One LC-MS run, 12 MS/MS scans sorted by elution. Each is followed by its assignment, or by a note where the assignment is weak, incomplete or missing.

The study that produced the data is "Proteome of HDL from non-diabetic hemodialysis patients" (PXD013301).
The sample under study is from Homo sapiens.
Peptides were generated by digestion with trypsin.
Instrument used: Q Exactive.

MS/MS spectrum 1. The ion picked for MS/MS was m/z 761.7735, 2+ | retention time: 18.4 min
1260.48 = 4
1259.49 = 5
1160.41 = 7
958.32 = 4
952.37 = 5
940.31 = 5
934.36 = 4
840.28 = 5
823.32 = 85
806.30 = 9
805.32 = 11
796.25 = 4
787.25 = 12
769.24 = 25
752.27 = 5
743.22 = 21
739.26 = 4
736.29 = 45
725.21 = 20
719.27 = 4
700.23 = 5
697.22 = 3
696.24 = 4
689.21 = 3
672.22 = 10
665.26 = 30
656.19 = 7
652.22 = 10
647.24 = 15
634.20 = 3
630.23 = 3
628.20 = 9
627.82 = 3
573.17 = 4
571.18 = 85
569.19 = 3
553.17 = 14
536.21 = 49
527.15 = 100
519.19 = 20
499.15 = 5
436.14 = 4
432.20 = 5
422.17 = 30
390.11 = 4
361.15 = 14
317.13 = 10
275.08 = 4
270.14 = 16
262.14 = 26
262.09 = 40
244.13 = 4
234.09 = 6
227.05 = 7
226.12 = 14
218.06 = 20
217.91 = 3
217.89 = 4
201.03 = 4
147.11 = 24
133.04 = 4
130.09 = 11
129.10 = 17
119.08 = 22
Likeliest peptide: TC[Carbamidomethyl]VADESAENC[Carbamidomethyl]DK plus an aluminium ion in place of three protons (+23.958 Da), site not determined (highly likely, 90%)
Organism: Homo sapiens
Precursor neutral mass: 1521.532 Da
Fragment assignments: b5 = 571.18; y7 = 823.32; y4 = 536.21; y6 = 736.29; b2 = 262.09; y3 = 422.17; y5 = 665.26; y2 = 262.14; b7-H2O = 769.24; y1 = 147.11; y4-NH3 = 519.19; y1-H2O = 129.10; y5-H2O = 647.24; b3 = 361.15; b5-H2O = 553.17; b7 = 787.25; y1-NH3 = 130.09; y7-H2O = 805.32; y7-NH3 = 806.30; a2 = 234.09; y8 = 952.37; b4 = 432.20; b8-H2O = 840.28; internal-NC[Carbamidomethyl] = 275.08; immonium C(cam) = 133.04; internal-NC[Carbamidomethyl]D = 390.11; y8-H2O = 934.36; y6-NH3 = 719.27; y2-H2O = 244.13

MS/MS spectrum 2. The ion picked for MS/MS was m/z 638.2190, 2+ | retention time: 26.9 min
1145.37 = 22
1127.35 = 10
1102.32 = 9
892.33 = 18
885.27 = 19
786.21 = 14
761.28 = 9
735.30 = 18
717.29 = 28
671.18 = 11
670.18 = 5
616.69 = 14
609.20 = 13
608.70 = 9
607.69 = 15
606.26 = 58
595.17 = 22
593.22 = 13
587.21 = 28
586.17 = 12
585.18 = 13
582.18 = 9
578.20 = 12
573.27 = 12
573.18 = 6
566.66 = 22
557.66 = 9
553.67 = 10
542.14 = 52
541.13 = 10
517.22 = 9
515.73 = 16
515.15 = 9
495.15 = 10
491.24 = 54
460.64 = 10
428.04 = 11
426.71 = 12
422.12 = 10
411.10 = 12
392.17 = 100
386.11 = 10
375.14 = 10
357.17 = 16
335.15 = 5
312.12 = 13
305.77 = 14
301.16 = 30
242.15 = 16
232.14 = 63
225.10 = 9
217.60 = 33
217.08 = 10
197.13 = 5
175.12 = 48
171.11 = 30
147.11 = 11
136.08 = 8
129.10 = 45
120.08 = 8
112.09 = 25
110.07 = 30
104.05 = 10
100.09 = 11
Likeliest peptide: LGADMEDVC[Carbamidomethyl]GR with an iron(III) ion in place of three protons (+52.911 Da) (unlocalised) (highly likely, 90%)
Organism: Homo sapiens
Precursor neutral mass: 1274.423 Da
Fragment assignments: y3 = 392.17; y2 = 232.14; y5 = 606.26; y4 = 491.24; y1 = 175.12; b2 = 171.11; y6-H2O = 717.29; immonium R-NH3 = 112.09; y6 = 735.30; b3 = 242.15; internal-GAD[Cation:Fe]M = 428.04; immonium M = 104.05; y3-NH3 = 375.14; b5 = 541.13; b6 = 670.18

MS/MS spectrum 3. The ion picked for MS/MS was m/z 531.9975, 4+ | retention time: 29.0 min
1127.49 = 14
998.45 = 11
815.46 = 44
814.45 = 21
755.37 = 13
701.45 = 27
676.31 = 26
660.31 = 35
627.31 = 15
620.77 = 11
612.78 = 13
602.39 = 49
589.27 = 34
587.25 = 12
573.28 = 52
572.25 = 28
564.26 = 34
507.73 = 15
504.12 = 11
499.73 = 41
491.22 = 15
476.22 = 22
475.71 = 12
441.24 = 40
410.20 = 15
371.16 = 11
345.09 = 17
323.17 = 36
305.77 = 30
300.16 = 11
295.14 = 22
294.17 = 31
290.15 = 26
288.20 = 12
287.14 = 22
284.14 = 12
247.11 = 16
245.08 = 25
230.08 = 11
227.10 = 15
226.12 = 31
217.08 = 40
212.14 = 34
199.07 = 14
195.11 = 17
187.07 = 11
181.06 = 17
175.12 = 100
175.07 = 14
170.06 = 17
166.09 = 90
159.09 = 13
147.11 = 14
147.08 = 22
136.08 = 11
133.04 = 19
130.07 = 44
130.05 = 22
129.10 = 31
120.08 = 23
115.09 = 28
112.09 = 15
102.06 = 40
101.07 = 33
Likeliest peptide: not identified
Precursor neutral mass: 2123.961 Da

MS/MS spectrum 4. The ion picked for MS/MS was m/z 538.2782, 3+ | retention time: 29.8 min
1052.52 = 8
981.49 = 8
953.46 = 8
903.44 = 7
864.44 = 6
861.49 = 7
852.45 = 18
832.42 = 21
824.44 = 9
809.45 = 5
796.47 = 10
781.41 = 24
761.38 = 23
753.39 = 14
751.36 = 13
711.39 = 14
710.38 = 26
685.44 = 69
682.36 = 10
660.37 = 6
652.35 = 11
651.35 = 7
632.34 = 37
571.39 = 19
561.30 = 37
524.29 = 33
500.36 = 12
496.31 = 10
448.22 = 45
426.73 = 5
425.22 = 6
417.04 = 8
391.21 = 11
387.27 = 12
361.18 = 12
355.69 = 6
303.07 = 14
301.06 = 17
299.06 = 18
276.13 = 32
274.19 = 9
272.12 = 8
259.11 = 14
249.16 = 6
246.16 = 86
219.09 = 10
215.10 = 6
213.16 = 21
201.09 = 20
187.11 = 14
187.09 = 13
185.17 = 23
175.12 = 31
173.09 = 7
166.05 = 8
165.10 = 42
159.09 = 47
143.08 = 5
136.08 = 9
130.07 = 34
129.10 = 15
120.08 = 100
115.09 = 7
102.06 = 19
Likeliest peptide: RGPGGAWAAEVISN[Deamidated]AR (almost certain, 99%)
Formula: C69H109N23O22
Mass error: +0.6 ppm
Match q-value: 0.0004
Organism: Homo sapiens
Precursor neutral mass: 1611.813 Da
Order not fixed by the main ion series: R1-G5, A6-E10
Fragment assignments: y2 = 246.16; immonium W = 159.09; y4 = 448.22; y5 = 561.30; y1 = 175.12; immonium E = 102.06; y3 = 361.18; internal-AAE = 272.12; b11 = 1052.52; b10 = 953.46; b5 = 425.22; y6 = 660.37

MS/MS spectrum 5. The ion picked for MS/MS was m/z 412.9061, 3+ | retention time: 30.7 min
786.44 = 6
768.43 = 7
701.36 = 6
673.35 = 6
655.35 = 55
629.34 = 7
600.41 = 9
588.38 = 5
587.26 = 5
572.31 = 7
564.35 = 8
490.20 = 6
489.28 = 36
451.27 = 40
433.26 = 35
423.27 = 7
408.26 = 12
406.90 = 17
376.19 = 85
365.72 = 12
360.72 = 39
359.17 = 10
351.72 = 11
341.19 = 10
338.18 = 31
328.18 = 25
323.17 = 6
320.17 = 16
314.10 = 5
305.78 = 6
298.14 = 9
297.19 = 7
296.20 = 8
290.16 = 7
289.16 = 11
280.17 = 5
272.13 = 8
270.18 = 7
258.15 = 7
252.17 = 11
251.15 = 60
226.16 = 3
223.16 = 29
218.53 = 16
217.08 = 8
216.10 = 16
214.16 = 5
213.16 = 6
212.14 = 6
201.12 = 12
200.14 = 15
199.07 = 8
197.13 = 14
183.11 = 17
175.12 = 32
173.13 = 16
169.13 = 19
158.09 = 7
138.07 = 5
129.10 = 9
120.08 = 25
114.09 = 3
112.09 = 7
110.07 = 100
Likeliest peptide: HLSLLTT[Dehydrated]LSNR (more likely than not, 75%) or HLSLLT[Dehydrated]TLSNR (less likely, 15%)
Organism: Homo sapiens
Precursor neutral mass: 1235.696 Da
Fragment assignments (top candidate): immonium H = 110.07; y3 = 376.19; b2 = 251.15; y6-H2O = 655.35; b4 = 451.27; y4 = 489.28; b4-H2O = 433.26; y1 = 175.12; b3 = 338.18; a2 = 223.16; y6-H2O^2 = 328.18; internal-T[Dehydrated]L-CO = 169.13; internal-LS-H2O = 183.11; precursor-H2O^3 = 406.90; internal-LS-CO = 173.13; b3-H2O = 320.17; internal-T[Dehydrated]L = 197.13; b7-H2O^2 = 365.72; internal-LS = 201.12; y2 = 289.16; y3-NH3 = 359.17; y2-NH3 = 272.13; b5 = 564.35; y1-NH3 = 158.09; immonium R-NH3 = 112.09; y5 = 572.31; a4 = 423.27; y7-H2O = 768.43; y7 = 786.44

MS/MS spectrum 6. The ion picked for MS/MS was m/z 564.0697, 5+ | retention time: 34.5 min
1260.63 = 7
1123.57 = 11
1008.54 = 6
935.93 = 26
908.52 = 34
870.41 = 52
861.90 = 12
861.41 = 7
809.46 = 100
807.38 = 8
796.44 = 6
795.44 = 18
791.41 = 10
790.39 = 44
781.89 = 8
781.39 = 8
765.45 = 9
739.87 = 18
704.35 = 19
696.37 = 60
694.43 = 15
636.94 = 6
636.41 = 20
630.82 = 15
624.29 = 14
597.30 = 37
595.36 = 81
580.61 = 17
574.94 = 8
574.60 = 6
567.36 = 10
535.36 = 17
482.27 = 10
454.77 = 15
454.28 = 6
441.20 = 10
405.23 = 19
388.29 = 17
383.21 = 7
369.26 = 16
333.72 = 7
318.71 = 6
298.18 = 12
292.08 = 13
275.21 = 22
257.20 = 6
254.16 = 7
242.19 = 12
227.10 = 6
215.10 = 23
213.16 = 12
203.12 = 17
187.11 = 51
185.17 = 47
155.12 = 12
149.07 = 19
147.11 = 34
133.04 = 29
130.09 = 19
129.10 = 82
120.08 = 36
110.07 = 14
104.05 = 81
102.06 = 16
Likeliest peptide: unidentified
Precursor neutral mass: 2815.312 Da

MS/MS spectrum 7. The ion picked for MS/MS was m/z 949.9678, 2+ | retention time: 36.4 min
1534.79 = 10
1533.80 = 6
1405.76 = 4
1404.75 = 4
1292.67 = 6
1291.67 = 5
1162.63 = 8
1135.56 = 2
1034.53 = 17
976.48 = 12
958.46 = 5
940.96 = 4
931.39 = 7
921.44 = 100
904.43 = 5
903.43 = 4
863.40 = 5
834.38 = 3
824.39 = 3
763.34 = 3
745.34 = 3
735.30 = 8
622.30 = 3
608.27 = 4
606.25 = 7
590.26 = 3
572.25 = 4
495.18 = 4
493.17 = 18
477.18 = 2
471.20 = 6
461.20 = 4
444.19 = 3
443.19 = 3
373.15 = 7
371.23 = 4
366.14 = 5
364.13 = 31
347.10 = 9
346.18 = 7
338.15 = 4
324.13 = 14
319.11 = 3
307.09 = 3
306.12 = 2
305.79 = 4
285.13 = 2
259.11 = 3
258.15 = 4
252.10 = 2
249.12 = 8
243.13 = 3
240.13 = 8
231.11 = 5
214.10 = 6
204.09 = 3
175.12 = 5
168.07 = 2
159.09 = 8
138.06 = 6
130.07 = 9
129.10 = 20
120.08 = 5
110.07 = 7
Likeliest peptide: W[Oxidation]YEIEKIPTTFENGR (more likely than not, 75%) or anything else (less likely, 25%)
Precursor neutral mass: 1897.921 Da
Fragment assignments: y8 = 921.44; y9 = 1034.53; y13 isotope = 1534.79; y10 = 1162.63; internal-TF = 249.12; immonium W = 159.09; internal-EK-H2O = 240.13; y3 = 346.18; y11 isotope = 1292.67; y13 = 1533.80; internal-TF-H2O = 231.11; y1 = 175.12; y11 = 1291.67; immonium F = 120.08; b2 = 366.14; b4 = 608.27; internal-IEK = 371.23; internal-EK = 258.15; a2 = 338.15; y12 isotope = 1405.76; y12 = 1404.75; y8-H2O = 903.43; precursor-H2O^2 = 940.96; b3 = 495.18; y5 = 622.30; internal-EI = 243.13; y7 = 824.39; b4-H2O = 590.26; b3-H2O = 477.18

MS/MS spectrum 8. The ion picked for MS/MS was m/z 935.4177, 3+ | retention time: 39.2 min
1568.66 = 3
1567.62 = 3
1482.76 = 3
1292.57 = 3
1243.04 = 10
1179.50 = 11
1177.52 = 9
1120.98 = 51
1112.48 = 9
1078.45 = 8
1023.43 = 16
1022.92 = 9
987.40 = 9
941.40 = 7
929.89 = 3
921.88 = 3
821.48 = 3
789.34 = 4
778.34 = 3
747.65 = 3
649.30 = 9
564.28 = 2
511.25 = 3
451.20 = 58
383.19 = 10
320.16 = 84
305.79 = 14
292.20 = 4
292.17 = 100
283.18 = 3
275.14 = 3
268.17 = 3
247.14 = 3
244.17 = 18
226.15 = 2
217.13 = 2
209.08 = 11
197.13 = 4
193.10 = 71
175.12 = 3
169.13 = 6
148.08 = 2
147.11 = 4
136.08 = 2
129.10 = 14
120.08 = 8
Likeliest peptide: [Carbamidomethyl]-YVMLPVADQYDC[Carbamidomethyl]ITHYEGSTC[Carbamidomethyl]PK (more likely than not, 70%) or anything else (less likely, 30%)
Precursor neutral mass: 2803.231 Da
Fragment assignments: a2 = 292.17; b2 = 320.16; a1 = 193.10; b3 = 451.20; y19^2 = 1120.98; y2 = 244.17; y17^2 isotope = 1023.43; y1-H2O = 129.10; y10 = 1179.50; y21^2 = 1243.04; internal-PVAD = 383.19; y17^2 = 1022.92; y16^2 = 987.40; y20^2 = 1177.52; y6 = 649.30; y19-NH3^2 = 1112.48; y9 = 1078.45; y8 = 941.40; internal-PV-CO = 169.13; internal-PV = 197.13; y1 = 147.11; internal-PVA = 268.17; y7 = 778.34; y15^2 = 929.89; internal-PVADQ = 511.25; y2-H2O = 226.15; b4 = 564.28; immonium Y = 136.08

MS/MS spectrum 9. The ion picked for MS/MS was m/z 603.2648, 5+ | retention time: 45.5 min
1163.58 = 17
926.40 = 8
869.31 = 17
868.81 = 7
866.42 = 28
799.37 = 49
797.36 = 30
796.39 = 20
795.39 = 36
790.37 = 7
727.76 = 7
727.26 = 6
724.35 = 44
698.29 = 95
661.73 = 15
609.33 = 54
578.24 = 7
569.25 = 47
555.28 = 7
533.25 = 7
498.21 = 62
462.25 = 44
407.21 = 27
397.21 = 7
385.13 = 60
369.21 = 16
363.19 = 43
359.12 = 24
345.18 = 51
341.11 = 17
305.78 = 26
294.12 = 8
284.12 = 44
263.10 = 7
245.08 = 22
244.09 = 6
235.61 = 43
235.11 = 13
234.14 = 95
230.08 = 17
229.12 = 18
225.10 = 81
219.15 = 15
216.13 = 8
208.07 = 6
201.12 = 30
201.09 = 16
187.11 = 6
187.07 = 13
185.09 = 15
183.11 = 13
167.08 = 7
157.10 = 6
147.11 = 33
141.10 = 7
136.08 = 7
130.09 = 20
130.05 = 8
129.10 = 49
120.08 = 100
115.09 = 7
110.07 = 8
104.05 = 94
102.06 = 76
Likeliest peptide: SHC[Carbamidomethyl]IAEVENDEMPADLPSLAADFVESK, carrying a calcium ion in place of two protons (+37.947 Da) at an undetermined site (highly likely, 90%)
Organism: Homo sapiens
Precursor neutral mass: 3011.288 Da
Fragment assignments: immonium F = 120.08; b6 = 698.29; y2 = 234.14; immonium M = 104.05; b2 = 225.10; immonium E = 102.06; b4 = 498.21; b3 = 385.13; y5 = 609.33; y3-H2O = 345.18; y1-H2O = 129.10; b5 = 569.25; internal-PAD = 284.12; y4 = 462.25; y6 = 724.35; y3 = 363.19; y7 = 795.39; y1 = 147.11; internal-SL = 201.12; b7 = 797.36; y8 = 866.42; internal-END = 359.12; y1-NH3 = 130.09; internal-EV = 229.12; y11 = 1163.58; internal-ND = 230.08; internal-END-H2O = 341.11; internal-AE = 201.09; internal-PSLA = 369.21; internal-PS = 185.09; b11^2 = 661.73; internal-DF-CO = 235.11; internal-SL-H2O = 183.11; internal-AD = 187.07; immonium H = 110.07; b8 = 926.40; y2-H2O = 216.13; internal-DF = 263.10; internal-PS-H2O = 167.08; b12^2 isotope = 727.76; b10^2 = 578.24; b15^2 = 868.81; internal-PADL = 397.21; internal-PS-CO = 157.10; b12^2 = 727.26; internal-EN = 244.09

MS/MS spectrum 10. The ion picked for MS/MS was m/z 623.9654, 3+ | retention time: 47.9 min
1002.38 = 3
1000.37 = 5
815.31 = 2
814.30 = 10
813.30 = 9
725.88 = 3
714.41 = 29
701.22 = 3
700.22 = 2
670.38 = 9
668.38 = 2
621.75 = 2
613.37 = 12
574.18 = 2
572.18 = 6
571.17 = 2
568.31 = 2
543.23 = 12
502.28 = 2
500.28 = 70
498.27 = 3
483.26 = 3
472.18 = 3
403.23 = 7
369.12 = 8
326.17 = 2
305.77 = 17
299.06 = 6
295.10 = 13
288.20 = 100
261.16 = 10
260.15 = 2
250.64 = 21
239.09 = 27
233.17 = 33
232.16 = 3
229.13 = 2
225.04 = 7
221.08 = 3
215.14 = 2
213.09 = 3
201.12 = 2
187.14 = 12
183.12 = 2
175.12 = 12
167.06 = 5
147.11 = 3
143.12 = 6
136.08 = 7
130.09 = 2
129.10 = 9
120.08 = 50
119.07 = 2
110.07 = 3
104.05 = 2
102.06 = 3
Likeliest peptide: FLEQELETITIPDLR with an iron(III) ion in place of three protons (+52.911 Da) (unlocalised) (highly likely, 90%)
Organism: Homo sapiens
Precursor neutral mass: 1868.874 Da
Fragment assignments: y2 = 288.20; y4 = 500.28; immonium F = 120.08; a2 = 233.17; y6 = 714.41; y4^2 = 250.64; y5 = 613.37; y1 = 175.12; internal-TI-CO = 187.14; b2 = 261.16; b6 = 813.30; y3 = 403.23; internal-PD = 213.09; immonium E = 102.06; y4-NH3 = 483.26; b5 = 700.22; internal-TI = 215.14; b4 = 571.17; internal-IPD = 326.17

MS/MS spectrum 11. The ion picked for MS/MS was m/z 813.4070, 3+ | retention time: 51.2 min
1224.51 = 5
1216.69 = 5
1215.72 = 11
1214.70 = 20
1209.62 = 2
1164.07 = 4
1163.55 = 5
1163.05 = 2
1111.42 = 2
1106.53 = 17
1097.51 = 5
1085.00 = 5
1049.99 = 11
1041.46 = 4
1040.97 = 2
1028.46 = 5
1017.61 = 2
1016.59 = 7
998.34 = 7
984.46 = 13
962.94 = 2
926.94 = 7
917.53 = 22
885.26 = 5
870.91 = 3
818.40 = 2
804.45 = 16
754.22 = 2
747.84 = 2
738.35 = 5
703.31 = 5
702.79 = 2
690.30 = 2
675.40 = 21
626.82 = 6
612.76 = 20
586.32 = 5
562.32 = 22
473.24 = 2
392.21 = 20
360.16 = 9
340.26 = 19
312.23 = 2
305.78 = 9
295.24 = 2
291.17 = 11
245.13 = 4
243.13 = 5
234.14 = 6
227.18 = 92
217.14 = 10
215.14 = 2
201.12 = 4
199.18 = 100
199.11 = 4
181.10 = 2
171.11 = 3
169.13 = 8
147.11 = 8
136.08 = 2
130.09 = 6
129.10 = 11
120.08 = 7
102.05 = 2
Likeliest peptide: ILLMDLNEEDPTVLELGITGSK with a calcium ion in place of two protons (+37.947 Da) (unlocalised) (highly likely, 90%)
Organism: Homo sapiens
Precursor neutral mass: 2437.199 Da
Fragment assignments: a2 = 199.18; b2 = 227.18; y6 = 562.32; y9 = 917.53; y7 = 675.40; y4 = 392.21; y12 = 1214.70; b3 = 340.26; y20^2 = 1106.53; y8 = 804.45; y18^2 = 984.46; y19^2 = 1049.99; y1-H2O = 129.10; y3 = 291.17; internal-LM-CO = 217.14; internal-LMD = 360.16; y1 = 147.11; y17^2 = 926.94; y10 = 1016.59; y2 = 234.14; y1-NH3 = 130.09; internal-LE = 243.13; b10 = 1224.51; y20-H2O^2 = 1097.51; y21^2 isotope = 1163.55; b5 = 586.32; internal-LM = 245.13; internal-PT = 199.11; internal-TV = 201.12; y19-NH3^2 = 1041.46; internal-LG = 171.11; y19-H2O^2 = 1040.97; internal-IT = 215.14; y21^2 = 1163.05; immonium E = 102.05; internal-PT-H2O = 181.10; internal-LLMD = 473.24

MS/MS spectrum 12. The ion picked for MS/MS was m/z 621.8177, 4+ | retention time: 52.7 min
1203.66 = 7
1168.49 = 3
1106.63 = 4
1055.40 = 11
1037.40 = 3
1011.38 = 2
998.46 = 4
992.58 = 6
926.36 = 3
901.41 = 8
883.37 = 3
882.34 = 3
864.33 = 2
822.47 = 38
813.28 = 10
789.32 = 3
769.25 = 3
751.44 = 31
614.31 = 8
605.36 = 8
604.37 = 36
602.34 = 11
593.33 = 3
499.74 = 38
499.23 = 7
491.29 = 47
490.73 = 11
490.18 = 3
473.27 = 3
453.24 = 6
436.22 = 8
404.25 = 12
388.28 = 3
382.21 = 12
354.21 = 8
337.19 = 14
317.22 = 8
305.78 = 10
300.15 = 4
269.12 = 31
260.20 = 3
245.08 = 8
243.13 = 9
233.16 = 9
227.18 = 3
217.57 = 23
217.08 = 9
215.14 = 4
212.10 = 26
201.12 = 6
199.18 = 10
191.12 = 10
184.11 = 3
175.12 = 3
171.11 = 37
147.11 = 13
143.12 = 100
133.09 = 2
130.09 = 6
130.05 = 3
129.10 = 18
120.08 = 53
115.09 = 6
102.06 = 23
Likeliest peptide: GIETGSEDLEILPNGLAFISSGLK plus an aluminium ion in place of three protons (+23.958 Da), site not determined (highly likely, 90%)
Organism: Homo sapiens
Precursor neutral mass: 2483.242 Da
Fragment assignments: a2 = 143.12; immonium F = 120.08; y5 = 491.29; y8 = 822.47; b2 = 171.11; y6 = 604.37; y7 = 751.44; internal-PNG = 269.12; internal-PN = 212.10; immonium E = 102.06; y1-H2O = 129.10; y1 = 147.11; internal-LPNG = 382.21; y4 = 404.25; b10 = 1055.40; y12^2 = 602.34; internal-IL-CO = 199.18; b8 = 813.28; internal-IE = 243.13; y3 = 317.22; y12 = 1203.66; y1-NH3 = 130.09; internal-IS = 201.12; internal-PNGLA = 453.24; y10 = 992.58; b3 = 300.15; internal-IE-CO = 215.14; y11 = 1106.63; y2 = 260.20; internal-IL = 227.18; b11 = 1168.49; y5-H2O = 473.27; internal-PN-CO = 184.11; y12-H2O^2 = 593.33; b9 = 926.36; b10-H2O = 1037.40